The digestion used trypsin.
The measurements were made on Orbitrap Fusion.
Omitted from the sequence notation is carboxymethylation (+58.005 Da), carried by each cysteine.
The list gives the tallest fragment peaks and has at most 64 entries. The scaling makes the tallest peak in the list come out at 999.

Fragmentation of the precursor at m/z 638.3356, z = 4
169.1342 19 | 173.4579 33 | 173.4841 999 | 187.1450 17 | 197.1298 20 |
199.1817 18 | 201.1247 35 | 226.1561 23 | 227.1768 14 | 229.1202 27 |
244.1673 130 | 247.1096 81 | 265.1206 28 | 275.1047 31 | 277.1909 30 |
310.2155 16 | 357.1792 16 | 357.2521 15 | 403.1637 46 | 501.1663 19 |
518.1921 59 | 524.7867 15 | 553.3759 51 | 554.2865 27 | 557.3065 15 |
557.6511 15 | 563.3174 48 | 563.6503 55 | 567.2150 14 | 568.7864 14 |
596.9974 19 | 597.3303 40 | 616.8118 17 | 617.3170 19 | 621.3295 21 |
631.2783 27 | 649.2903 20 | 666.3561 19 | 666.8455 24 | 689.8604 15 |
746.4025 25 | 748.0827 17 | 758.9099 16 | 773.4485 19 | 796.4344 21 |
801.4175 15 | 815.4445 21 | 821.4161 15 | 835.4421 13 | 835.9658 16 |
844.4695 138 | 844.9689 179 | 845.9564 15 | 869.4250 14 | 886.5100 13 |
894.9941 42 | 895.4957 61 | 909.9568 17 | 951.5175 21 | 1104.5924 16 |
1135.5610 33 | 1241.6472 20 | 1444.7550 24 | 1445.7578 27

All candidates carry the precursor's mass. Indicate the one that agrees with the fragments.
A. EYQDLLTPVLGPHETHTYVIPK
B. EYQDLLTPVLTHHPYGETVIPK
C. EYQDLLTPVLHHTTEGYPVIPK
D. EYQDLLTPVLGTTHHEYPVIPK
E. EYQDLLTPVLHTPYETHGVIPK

Option C, EYQDLLTPVLHHTTEGYPVIPK. Looking at matched b and y ions, we get 10 for A, 10 for B, 16 for C, 12 for D and 12 for E.

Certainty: 0.99
Labelled peaks: y2-H2O 226.1561, y2 244.1673, a2 265.1206, b2-H2O 275.1047, y5 2+ 277.1909, int PVL 310.2155, int QDL 357.1792, y3 357.2521, b3-H2O 403.1637, b4-H2O 518.1921, y5 553.3759, y15 3+ 563.3174, y15 3+ M+1 563.6503, y16 3+ 596.9974, y16 3+ M+1 597.3303, y11 2+ 621.3295, b5-H2O 631.2783, b5 649.2903, y12 2+ 689.8604, y13 2+ 746.4025, y7 773.4485, y15-H2O 2+ 835.4421, y15-NH3 2+ 835.9658, y15 2+ 844.4695, y15 2+ M+1 844.9689, y16 2+ 894.9941, y16 2+ M+1 895.4957, y17 2+ 951.5175, y10 1104.5924, y11 1241.6472